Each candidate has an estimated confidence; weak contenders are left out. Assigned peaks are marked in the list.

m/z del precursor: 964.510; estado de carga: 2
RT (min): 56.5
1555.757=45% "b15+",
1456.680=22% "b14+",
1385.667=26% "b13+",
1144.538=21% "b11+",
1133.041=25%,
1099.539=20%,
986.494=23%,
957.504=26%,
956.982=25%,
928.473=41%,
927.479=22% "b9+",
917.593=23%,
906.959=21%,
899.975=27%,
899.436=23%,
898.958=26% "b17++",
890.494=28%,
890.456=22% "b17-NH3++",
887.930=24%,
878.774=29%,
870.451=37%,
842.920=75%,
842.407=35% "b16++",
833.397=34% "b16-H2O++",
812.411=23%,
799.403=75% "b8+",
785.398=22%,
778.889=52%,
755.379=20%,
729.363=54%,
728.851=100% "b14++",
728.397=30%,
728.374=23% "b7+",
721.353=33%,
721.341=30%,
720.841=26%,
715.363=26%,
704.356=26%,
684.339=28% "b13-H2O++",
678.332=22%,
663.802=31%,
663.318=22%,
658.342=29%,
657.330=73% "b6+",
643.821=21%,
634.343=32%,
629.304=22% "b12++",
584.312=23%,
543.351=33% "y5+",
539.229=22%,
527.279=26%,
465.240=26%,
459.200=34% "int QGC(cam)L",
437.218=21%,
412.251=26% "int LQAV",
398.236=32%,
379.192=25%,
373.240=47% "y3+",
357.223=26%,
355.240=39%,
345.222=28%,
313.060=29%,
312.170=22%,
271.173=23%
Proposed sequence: TALHYAAAQGC(cam)LQAVQIL (99%)
PTMs: carbamidomethylation on C11 | Formula: C85H138N24O25S | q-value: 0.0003 | From protein: Ankycorbin (RAI14, Q9P0K7) | Residues: 121-138 | Stretches of unproven order: T1-A6, G10-C11

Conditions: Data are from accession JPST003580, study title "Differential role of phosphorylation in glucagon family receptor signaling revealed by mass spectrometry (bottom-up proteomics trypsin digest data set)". Organism: Homo sapiens. Recorded for this sample: strain: FreeStyle 293-F; material: cells; treatment: vehicle (DMSO); time: 10 min. Cleavage enzyme: trypsin.